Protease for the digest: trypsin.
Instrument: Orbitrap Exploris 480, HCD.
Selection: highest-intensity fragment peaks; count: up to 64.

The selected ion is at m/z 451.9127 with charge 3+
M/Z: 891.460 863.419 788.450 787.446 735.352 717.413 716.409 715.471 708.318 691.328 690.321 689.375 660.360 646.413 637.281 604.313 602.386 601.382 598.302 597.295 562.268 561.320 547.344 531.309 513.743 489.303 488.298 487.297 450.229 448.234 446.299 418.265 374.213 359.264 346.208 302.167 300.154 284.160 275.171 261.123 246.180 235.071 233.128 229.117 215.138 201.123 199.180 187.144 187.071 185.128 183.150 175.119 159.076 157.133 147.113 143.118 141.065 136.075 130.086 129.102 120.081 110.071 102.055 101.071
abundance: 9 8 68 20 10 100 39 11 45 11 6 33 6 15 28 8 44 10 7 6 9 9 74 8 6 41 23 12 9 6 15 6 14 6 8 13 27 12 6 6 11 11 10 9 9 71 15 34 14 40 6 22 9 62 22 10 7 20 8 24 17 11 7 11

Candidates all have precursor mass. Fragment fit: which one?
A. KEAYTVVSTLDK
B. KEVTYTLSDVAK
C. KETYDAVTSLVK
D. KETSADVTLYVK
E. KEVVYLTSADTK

(C)
In terms of matched b and y ions, the counts are 2 for A, 2 for B, 9 for C, 3 for D and 2 for E.

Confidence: 99%
Identified fragments: y1 +K = 147.113; y2 +V = 246.180; y3 +L = 359.264; y4 +S = 446.299; y5 +T = 547.344; y6 +V = 646.413; b5 = 637.281; b6 +A = 708.318; b11++ = 604.313; y1-H2O = 129.102; y1-NH3 = 130.086; y4-NH3++ = 215.138; E immonium = 102.055; Y immonium = 136.075
Likely co-fragmented peptide: ADIIAGTIK (2+, m/z 451.27): b2 = 187.071; b3 = 300.154; y4 = 418.265; y5 = 489.303; y6 = 602.386; y7 = 715.471